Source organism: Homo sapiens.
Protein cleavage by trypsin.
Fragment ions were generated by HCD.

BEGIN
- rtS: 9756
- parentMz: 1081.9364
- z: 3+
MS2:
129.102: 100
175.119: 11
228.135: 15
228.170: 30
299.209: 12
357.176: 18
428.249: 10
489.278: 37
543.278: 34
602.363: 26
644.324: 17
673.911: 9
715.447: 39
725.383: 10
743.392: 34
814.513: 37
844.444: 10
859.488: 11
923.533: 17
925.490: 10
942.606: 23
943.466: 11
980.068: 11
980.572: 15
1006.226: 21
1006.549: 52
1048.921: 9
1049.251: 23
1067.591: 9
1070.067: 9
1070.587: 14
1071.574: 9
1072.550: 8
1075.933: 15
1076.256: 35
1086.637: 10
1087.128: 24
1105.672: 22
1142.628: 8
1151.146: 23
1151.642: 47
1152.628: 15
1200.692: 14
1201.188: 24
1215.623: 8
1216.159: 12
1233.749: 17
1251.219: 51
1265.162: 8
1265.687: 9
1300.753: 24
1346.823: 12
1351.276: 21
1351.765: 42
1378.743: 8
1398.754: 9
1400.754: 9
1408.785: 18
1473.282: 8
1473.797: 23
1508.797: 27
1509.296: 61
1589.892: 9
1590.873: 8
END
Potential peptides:
1. VKAEDTVTVENVLKQNELQYKVLISNLR	very strong
Modifications: none
Molecular formula: C143H243N39O46
Calculated mass: 3242.7874 Da
Mass error: -0.0 ppm
Matched intensity: 72%
Bonds covered: 23 of 27
Order taken from the database: N11-V12, N16-E17, S25-L27
Marked peaks:
175.119	y1
489.278	y4
602.363	y5
715.447	y6
814.513	y7
942.606	y8
1105.672	y9
1233.749	y10
1346.823	y11
673.911	y11^2
1589.892	y13
859.488	y14^2
923.533	y15^2
980.068	y16^2
1086.637	y18^2
1151.146	y19^2
1200.692	y20^2
1251.219	y21^2
1300.753	y22^2
1351.276	y23^2
1408.785	y24^2
1473.282	y25^2
1508.797	y26^2
1048.921	y27^3
228.170	b2
299.209	b3
428.249	b4
543.278	b5
644.324	b6
743.392	b7
844.444	b8
1072.550	b10
1398.754	b13
1070.067	b19^2
1215.623	b21^2
1265.162	b22^2
1142.628	y19-17^2
725.383	b7-18
925.490	b9-18
1075.933	precursor-18^3
1076.256	precursor-17^3
228.135	int(NL)
357.176	int(NEL)
980.572	y16^2 13C
1049.251	y27^3 13C
1151.642	y19^2 13C
1201.188	y20^2 13C
1509.296	y26^2 13C